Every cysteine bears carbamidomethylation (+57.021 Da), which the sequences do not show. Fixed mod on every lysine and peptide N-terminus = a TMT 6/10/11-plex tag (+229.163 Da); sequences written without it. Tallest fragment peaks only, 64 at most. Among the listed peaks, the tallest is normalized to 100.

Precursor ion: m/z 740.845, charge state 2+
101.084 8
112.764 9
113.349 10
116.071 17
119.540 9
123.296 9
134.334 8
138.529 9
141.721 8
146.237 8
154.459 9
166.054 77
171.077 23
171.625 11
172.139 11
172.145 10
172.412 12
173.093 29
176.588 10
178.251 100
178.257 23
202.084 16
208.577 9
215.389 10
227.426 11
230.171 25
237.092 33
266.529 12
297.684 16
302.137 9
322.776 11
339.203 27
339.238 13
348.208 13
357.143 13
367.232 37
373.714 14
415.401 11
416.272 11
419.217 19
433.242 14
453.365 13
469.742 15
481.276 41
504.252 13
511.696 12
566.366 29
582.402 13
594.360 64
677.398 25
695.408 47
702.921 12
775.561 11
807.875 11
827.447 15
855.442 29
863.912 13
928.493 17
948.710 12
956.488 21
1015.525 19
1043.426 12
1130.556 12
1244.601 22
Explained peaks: y1 166.05, y2-CH4SO 173.09, intact tag 230.17, y2 237.09, a1 339.24, b1 367.23, b6-H2O^2 419.22, b7-H2O^2 469.74, b3 481.28, a4 566.37, b4 594.36, b5-H2O 677.40, b5 695.41, a6 827.45, b6 855.44, a7 928.49, b7 956.49, b9 1130.56, b10 1244.60
Candidates:
#1 HGGLTCTSSNAM[Oxidation]	99%
Mods: oxidation on M12
Formula: C55[13C]4H98N17[15N]O22S2
Backbone bonds with an ion: 9 of 11
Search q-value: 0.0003
Protein match: Quinolinate synthase (nadA, B8FY93)
Protein positions: 148-159
Taxon: Desulfitobacterium hafniense
Observed mass: 1479.675 Da

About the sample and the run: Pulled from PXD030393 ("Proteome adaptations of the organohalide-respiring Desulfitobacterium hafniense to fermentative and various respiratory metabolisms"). Organism of origin: Desulfitobacterium hafniense DCB-2. Recorded for this sample: strain: DCB-2; material: cells; extract: OFF-Gel peptide fraction; fraction: 09. The proteins underwent trypsin digestion. Note that the data were acquired on Orbitrap Fusion Lumos with HCD fragmentation.